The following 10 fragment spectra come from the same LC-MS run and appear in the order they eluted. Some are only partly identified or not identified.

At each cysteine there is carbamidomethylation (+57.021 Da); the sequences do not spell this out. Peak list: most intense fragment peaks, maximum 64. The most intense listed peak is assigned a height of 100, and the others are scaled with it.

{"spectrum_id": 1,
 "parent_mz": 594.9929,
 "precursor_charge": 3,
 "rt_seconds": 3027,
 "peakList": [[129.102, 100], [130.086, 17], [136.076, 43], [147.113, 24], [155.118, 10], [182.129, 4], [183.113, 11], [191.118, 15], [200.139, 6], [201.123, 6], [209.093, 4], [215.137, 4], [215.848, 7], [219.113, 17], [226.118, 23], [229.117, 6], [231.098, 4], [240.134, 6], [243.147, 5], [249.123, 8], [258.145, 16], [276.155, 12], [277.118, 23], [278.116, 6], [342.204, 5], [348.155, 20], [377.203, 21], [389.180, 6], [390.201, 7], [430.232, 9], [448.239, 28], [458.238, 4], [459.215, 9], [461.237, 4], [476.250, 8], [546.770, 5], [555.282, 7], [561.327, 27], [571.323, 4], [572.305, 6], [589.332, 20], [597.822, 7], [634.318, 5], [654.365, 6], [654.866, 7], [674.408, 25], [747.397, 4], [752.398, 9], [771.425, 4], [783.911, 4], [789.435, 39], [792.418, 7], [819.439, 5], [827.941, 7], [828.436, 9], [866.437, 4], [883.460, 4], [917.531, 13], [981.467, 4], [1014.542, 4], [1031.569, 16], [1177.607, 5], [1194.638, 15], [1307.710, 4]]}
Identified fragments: [(147.113, "y1"), (276.155, "y2"), (377.203, "y3"), (448.239, "y4"), (561.327, "y5"), (674.408, "y6"), (789.435, "y7"), (917.531, "y8"), (1031.569, "y9"), (1194.638, "y10"), (597.822, "y10^2+"), (1307.710, "y11"), (654.365, "y11^2+"), (792.418, "y13^2+"), (827.941, "y14^2+"), (200.139, "b2"), (476.250, "b4"), (589.332, "b5"), (752.398, "b6"), (866.437, "b7"), (555.282, "b9^2+"), (129.102, "y1-H2O"), (130.086, "y1-NH3"), (258.145, "y2-H2O"), (430.232, "y4-H2O"), (771.425, "y7-H2O"), (1014.542, "y9-NH3"), (1177.607, "y10-NH3"), (783.911, "y13-NH3^2+"), (182.129, "b2-H2O"), (183.113, "b2-NH3"), (458.238, "b4-H2O"), (571.323, "b5-H2O"), (572.305, "b5-NH3"), (546.770, "b9-NH3^2+"), (191.118, "internal AF-CO"), (201.123, "internal DL-CO"), (219.113, "internal AF"), (229.117, "internal DL"), (231.098, "internal TE"), (243.147, "internal NK"), (249.123, "internal FE-CO"), (277.118, "internal FE"), (342.204, "internal DLL"), (348.155, "internal AFE"), (390.201, "internal FEI"), (461.237, "internal AFEI"), (136.076, "Imm-Y"), (654.866, "y11^2+ M+1"), (828.436, "y14^2+ M+1")]
Assignment: KAFEIYNKDLLATEK (confident)
PTMs: none; Elemental formula: C82H131N19O25; Bonds covered: 13 of 14; Order taken from the database: F3-E4

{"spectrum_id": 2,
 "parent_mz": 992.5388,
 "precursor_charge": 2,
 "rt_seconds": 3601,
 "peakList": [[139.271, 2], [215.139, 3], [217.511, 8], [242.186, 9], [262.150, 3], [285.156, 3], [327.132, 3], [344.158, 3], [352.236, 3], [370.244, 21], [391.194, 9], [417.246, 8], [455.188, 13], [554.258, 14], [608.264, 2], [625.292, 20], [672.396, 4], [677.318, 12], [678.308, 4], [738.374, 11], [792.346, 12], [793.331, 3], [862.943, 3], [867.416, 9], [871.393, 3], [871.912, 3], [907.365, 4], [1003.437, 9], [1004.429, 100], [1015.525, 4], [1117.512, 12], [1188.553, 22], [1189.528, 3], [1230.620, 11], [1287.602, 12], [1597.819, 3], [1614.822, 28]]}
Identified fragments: [(417.246, "y4"), (672.396, "y7"), (1015.525, "y10"), (1230.620, "y12"), (1614.822, "y16"), (242.186, "b2"), (370.244, "b3"), (1597.819, "y16-NH3"), (862.943, "y17-H2O^2+"), (352.236, "b3-H2O"), (285.156, "internal LGN")]
Assignment: LKQPSSLSQDDIAALGNVK (probable)
PTMs: none; Elemental formula: C85H146N24O30; Bonds covered: 6 of 18; Order taken from the database: L1-K2, P4-L7, S8-Q9, D10-I12, A13-L15, G16-K19

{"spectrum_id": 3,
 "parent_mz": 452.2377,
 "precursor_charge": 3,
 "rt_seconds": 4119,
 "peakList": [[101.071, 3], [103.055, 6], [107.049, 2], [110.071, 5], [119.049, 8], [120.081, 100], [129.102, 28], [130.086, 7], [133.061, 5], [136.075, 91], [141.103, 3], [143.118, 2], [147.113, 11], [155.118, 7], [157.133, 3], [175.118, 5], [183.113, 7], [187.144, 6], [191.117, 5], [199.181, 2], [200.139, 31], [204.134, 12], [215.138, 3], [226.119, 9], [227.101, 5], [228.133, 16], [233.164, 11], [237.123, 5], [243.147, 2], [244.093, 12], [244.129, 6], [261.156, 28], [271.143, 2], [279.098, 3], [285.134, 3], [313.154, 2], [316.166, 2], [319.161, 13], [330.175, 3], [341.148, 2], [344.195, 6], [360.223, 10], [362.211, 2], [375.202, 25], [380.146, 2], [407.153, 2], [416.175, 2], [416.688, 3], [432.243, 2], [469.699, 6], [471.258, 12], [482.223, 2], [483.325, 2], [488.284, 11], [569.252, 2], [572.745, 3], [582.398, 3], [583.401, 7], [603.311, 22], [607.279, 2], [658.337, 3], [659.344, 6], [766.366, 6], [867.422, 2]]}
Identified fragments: [(147.113, "y1"), (261.156, "y2"), (360.223, "y3"), (603.311, "y5"), (766.366, "y6"), (228.133, "b2"), (375.202, "b3"), (488.284, "b4"), (867.422, "b7"), (129.102, "y1-H2O"), (130.086, "y1-NH3"), (243.147, "y2-H2O"), (244.129, "y2-NH3"), (471.258, "b4-NH3"), (200.139, "a2"), (187.144, "internal LT-CO"), (215.138, "internal LT"), (244.093, "internal DQ"), (279.098, "internal YD"), (380.146, "internal TYD"), (407.153, "internal YDQ"), (101.071, "Imm-Q"), (120.081, "Imm-F"), (136.075, "Imm-Y")]
Assignment: NLFLTYDQVNK (confident)
PTMs: none; Elemental formula: C62H95N15O19; Bonds covered: 9 of 10; Order taken from the database: N1-L2

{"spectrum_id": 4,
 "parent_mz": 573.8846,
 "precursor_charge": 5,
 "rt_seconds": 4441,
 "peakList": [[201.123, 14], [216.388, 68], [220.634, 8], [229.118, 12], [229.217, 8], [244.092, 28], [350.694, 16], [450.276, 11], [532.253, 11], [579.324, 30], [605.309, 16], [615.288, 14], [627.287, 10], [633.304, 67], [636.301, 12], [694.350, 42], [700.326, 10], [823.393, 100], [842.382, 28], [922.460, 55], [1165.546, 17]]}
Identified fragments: [(579.324, "y4"), (694.350, "y5"), (823.393, "y6"), (922.460, "y7"), (1165.546, "y9"), (532.253, "b4"), (633.304, "b5"), (615.288, "b5-H2O"), (627.287, "b11-NH3^2+"), (700.326, "b12-H2O^2+"), (605.309, "a5"), (201.123, "internal LD-CO"), (229.118, "internal LD"), (244.092, "internal DQ")]
Assignment: VREM(ox)TLNDGHTFVALDQVEDEFKR (probable)
PTMs: oxidation on M4; Elemental formula: C123H193N35O42S; Bonds covered: 7 of 23; Order taken from the database: V1-M4, L6-L15, D16-Q17, E21-R24

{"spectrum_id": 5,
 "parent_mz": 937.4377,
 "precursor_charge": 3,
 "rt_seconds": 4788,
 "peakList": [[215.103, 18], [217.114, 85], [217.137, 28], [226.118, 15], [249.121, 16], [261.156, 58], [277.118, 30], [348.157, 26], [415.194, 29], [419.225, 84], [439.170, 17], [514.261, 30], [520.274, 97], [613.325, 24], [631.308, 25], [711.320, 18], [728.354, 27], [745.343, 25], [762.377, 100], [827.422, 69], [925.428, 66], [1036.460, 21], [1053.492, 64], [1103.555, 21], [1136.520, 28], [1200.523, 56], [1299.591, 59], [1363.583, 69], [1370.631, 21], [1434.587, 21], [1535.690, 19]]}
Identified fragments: [(261.156, "y2"), (419.225, "y4"), (520.274, "y5"), (762.377, "y7"), (925.428, "y8"), (1053.492, "y9"), (1200.523, "y10"), (1363.583, "y11"), (1535.690, "y13"), (415.194, "b4"), (514.261, "b5"), (613.325, "b6"), (728.354, "b7"), (827.422, "b8"), (1103.555, "b10"), (631.308, "y6-NH3"), (745.343, "y7-NH3"), (1036.460, "y9-NH3"), (1299.591, "y11-CH4SO"), (1370.631, "y12-CH4SO"), (249.121, "b5-NH3^2+"), (711.320, "b7-NH3"), (215.103, "internal DV"), (277.118, "internal FE"), (348.157, "internal FEA")]
Assignment: GNKDVVDVFEATTAYM(ox)QYNQTGTNK (confident)
PTMs: oxidation on M16; Elemental formula: C120H184N32O44S; Bonds covered: 15 of 24; Order taken from the database: G1-D4, F9-E10, A11-T12, T13-A14, N19-Q20, G22-T23, N24-K25

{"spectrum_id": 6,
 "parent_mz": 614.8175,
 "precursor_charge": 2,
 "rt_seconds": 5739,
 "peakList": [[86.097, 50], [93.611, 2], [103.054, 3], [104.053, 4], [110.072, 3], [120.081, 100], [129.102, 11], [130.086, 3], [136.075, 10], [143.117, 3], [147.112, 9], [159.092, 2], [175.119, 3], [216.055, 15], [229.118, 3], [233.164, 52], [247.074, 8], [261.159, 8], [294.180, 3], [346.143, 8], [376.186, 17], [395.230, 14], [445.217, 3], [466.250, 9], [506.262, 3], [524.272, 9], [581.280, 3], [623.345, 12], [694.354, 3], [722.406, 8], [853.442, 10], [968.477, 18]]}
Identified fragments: [(147.112, "y1"), (294.180, "y2"), (395.230, "y3"), (524.272, "y4"), (623.345, "y5"), (722.406, "y6"), (853.442, "y7"), (968.477, "y8"), (261.159, "b2"), (376.186, "b3"), (129.102, "y1-H2O"), (130.086, "y1-NH3"), (506.262, "y4-H2O"), (233.164, "a2"), (229.118, "internal LD"), (247.074, "internal DM"), (346.143, "internal DMV"), (86.097, "Imm-L/I"), (104.053, "Imm-M"), (120.081, "Imm-F")]
Assignment: FLDMVVETFK (confident)
PTMs: none; Elemental formula: C58H89N11O16S; Bonds covered: 8 of 9; Order taken from the database: F1-L2

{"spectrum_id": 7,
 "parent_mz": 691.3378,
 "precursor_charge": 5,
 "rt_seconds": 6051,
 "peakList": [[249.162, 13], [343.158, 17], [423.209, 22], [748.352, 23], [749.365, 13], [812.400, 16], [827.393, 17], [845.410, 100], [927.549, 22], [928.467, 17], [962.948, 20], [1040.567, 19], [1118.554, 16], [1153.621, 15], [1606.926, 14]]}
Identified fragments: [(748.352, "y6"), (845.410, "y7"), (423.209, "y7^2+"), (1118.554, "b19^2+"), (827.393, "y7-H2O")]
Assignment: DGKTWTQSTEKDFRPLLMTWWPSQETQR (possible)

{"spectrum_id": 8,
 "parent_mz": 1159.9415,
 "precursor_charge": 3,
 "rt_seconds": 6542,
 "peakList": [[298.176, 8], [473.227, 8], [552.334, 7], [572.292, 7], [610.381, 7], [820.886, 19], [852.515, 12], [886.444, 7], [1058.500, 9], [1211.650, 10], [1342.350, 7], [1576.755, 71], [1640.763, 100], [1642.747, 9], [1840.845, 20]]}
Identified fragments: [(1058.500, "y10"), (1640.763, "y15"), (820.886, "y15^2+"), (852.515, "b8"), (1211.650, "b11"), (1576.755, "y15-CH4SO"), (298.176, "internal TVP"), (552.334, "internal PVILE"), (572.292, "internal PMMLV")]
Assignment: TAKPVILEPMMLVTITVPEENLGDVM(ox)GHVTAR (possible)

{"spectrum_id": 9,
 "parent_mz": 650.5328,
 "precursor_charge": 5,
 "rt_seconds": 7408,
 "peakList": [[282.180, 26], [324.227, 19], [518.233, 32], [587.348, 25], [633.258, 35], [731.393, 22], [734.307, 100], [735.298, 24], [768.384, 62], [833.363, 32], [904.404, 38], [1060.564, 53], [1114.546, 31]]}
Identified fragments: [(518.233, "y4"), (633.258, "y5"), (734.307, "y6"), (833.363, "y7"), (904.404, "y8"), (1114.546, "y10"), (731.393, "b7"), (1060.564, "b10"), (282.180, "internal API"), (324.227, "internal PLI")]
Assignment: TVSKDTVITDIMPLIYDSAAPIAVTDDNNR (probable)
PTMs: none; Elemental formula: C140H230N36O50S; Bonds covered: 8 of 29; Order taken from the database: T1-V7, I8-D10, I11-A20, P21-I22, D27-R30

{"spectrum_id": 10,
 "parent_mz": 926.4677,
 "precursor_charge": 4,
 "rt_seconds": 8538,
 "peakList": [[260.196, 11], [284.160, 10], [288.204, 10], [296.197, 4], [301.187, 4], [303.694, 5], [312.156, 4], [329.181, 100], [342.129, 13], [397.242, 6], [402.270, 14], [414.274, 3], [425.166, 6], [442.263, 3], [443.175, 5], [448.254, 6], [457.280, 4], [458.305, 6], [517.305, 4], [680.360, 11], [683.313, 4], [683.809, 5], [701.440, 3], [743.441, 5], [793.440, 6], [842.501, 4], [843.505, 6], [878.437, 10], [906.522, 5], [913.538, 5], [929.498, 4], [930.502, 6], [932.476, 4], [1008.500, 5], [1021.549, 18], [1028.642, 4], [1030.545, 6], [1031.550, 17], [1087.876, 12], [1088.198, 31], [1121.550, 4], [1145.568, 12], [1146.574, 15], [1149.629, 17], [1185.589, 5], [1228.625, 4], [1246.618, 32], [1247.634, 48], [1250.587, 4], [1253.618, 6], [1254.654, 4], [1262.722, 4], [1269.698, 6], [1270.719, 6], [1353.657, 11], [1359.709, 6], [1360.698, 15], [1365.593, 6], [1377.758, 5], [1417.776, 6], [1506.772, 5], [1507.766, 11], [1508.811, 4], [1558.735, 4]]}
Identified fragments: [(260.196, "y2"), (402.270, "y4"), (517.305, "y5"), (680.360, "y6"), (793.440, "y7"), (906.522, "y8"), (1021.549, "y9"), (1149.629, "y10"), (1262.722, "y11"), (1377.758, "y12"), (1506.772, "y13"), (1253.618, "y21^2+"), (1353.657, "y23^2+"), (1087.876, "y28^3+"), (329.181, "b3"), (442.263, "b4"), (1008.500, "b26^3+"), (312.156, "b3-NH3"), (301.187, "a3"), (342.129, "internal PED"), (443.175, "internal PEDT")]
Assignment: TNLLPEDTISLHDIEDLNYEDIKDLLYDAALK (probable)
PTMs: none; Elemental formula: C165H260N38O58; Bonds covered: 15 of 31; Order taken from the database: T1-L3, P5-I9, S10-L11, H12-Y19, L31-K32

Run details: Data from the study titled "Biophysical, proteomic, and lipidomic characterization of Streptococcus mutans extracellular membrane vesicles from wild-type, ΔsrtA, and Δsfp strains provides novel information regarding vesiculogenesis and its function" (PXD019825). The sample was prepared from Streptococcus mutans serotype C. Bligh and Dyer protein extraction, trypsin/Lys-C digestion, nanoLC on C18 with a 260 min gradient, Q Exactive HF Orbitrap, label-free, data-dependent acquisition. Experimental condition: material: cytoplasmic membrane; medium: Terleckyj defined medium; genotype: srtA deletion. Proteins were cut into peptides with trypsin. The mass spectrometer used for acquisition was Q Exactive HF.